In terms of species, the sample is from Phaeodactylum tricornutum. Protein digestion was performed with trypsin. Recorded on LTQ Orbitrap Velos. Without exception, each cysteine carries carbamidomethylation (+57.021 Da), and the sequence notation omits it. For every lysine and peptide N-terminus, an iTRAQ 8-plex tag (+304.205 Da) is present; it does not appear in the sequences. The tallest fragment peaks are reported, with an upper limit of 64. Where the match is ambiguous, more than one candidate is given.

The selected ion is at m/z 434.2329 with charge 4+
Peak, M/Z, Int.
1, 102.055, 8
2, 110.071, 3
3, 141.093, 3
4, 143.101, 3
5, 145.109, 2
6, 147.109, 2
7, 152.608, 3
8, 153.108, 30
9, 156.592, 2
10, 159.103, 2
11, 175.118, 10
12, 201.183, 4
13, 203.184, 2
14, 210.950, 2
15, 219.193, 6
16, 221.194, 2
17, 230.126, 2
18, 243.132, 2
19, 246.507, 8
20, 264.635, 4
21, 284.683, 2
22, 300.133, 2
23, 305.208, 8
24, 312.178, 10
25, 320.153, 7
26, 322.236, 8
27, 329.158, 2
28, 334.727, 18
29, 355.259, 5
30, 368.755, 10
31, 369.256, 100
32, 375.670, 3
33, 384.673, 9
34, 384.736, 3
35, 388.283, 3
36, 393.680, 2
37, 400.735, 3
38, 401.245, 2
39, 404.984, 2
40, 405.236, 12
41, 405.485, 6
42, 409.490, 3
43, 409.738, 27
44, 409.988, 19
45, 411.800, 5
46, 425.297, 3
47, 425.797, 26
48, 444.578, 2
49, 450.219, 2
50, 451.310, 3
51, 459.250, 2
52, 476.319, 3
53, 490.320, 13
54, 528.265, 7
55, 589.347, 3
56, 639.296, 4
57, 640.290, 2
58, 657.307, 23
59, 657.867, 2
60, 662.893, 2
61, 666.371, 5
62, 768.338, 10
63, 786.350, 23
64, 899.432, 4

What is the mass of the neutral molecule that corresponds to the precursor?
Result 1732.902 Da; calc: (m/z − 1.00728) × 4.

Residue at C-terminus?
R, arginine.

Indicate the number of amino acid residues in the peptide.
It contains 8 residues.

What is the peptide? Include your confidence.
KLEES[Phospho]FHR (99%)

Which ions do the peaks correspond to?
Imm-E: 102.06
Imm-H: 110.07
y2^2: 156.59
y1: 175.12
y3^2: 230.13
int(LE): 243.13
y4-H3PO4^2: 264.64
y2: 312.18
y5-H3PO4^2: 329.16
b1^2: 369.26
y6-H3PO4^2: 393.68
precursor-H3PO4^4: 409.74
precursor-H3PO4^4 iso1: 409.99
b2^2: 425.80
y7-H3PO4^2: 450.22
y3: 459.25
b3^2: 490.32
y4-H3PO4: 528.27
b5-H3PO4^2: 589.35
y5-H3PO4: 657.31
b6-H3PO4^2: 662.89
y6-H3PO4: 786.35
y7-H3PO4: 899.43

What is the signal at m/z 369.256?
The peak at m/z 369.256 belongs to b1^2, i.e. the first residue (K), charge 2+.